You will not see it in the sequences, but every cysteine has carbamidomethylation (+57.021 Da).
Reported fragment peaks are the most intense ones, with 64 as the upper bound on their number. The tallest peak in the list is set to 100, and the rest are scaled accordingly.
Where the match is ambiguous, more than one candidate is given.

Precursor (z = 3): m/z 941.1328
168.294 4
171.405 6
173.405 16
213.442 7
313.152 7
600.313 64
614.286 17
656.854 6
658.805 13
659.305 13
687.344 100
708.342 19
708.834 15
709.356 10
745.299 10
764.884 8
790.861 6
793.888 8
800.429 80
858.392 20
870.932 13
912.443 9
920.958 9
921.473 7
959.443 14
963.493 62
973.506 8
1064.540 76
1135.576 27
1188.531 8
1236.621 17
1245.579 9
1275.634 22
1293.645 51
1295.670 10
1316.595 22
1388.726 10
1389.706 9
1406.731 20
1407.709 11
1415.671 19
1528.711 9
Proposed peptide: AVTNDEDLTQTGAVLGTATYISPEQAR
Probability: 0.99
Next best: none
Molecular formula: C119H193N33O46
Error: -0.4 ppm
Bond coverage: 16 of 26
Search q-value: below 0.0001
Protein match: non-specific serine/threonine protein kinase (pknB1, A0A0D8FTE6)
Protein's organism: Ferrimicrobium acidiphilum
Measured neutral mass: 2820.377 Da
Order not shown by the fragments: A1-T3, N4-D7, Q10-T11, P23-R27
Ions assigned:
600.313	y5
687.344	y6
800.429	y7
963.493	y8
1064.540	y9
1135.576	y10
1236.621	y11
1293.645	y12
1406.731	y13
1275.634	y24++
745.299	b7
858.392	b8
959.443	b9
1188.531	b11
1245.579	b12
1316.595	b13
1415.671	b14
1388.726	y13-H2O
1389.706	y13-NH3
973.506	y19-H2O++

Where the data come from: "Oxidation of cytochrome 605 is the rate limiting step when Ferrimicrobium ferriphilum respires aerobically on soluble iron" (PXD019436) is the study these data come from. The sample was prepared from Ferrimicrobium acidiphilum DSM 19497. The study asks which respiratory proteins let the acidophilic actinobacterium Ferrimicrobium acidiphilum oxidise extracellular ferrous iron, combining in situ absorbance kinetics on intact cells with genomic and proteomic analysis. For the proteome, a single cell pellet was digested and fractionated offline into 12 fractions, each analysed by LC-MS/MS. Experimental condition: strain: DSM 19497; material: cells. Cleaved with trypsin. Setup: Orbitrap Fusion, HCD.